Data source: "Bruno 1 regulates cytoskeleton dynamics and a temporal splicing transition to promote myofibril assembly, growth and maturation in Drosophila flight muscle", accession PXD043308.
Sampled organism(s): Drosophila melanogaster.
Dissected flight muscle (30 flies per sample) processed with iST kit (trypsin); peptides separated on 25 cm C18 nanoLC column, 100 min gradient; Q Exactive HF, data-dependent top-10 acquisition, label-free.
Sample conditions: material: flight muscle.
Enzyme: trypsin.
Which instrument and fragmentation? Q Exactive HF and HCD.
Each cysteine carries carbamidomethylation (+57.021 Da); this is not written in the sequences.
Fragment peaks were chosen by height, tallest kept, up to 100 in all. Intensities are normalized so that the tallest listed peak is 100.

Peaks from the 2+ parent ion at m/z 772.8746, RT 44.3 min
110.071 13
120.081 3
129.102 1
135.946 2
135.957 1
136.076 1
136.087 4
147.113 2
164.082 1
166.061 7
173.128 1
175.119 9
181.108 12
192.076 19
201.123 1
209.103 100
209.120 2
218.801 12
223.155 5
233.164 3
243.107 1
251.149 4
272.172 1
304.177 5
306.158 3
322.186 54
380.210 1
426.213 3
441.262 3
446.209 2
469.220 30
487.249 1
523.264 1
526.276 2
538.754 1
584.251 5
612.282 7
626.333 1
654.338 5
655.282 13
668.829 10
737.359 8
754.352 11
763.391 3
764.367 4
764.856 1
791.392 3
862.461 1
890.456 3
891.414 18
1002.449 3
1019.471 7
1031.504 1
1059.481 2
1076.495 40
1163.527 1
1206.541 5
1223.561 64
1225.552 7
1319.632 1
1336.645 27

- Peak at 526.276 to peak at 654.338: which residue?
  Here the gap is 128.062, a match for glutamine (Q) with its residue mass of 128.059.

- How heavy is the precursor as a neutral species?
  1543.735 Da [(m/z − 1.00728) × 2].

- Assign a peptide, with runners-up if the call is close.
  - AHIFGQHVADYMR (confidence 0.99)

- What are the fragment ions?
  H immonium at 110.071, F immonium at 120.081, Y immonium at 136.076, y1 at 175.119, a2 at 181.108, b2 at 209.103, int HI-CO at 223.155, int HI at 251.149, b3-H2O at 304.177, y2 at 306.158, b3 at 322.186, y7++ at 446.209, y3 at 469.220, b5 at 526.276, y9++ at 538.754, y4 at 584.251, y10++ at 612.282, b6 at 654.338, y5 at 655.282, y11++ at 668.829, y12++ at 737.359, y6 at 754.352, p-NH3++ at 764.367, b7 at 791.392, a8 at 862.461, b8 at 890.456, y7 at 891.414, y8-NH3 at 1002.449, y8 at 1019.471, y9 at 1076.495, y10-NH3 at 1206.541, y10 at 1223.561, y11-NH3 at 1319.632, y11 at 1336.645

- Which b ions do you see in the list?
  b2, b3, b5, b6, b7 and b8.

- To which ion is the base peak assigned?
  Ion: b2. m/z: 209.103. Corresponds to the first 2 residues (AH), charge 1+.

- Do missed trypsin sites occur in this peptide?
  No site was missed.

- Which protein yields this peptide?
  Large ribosomal subunit protein uL18 (RpL5, Q9W5R8), residues 197 to 209.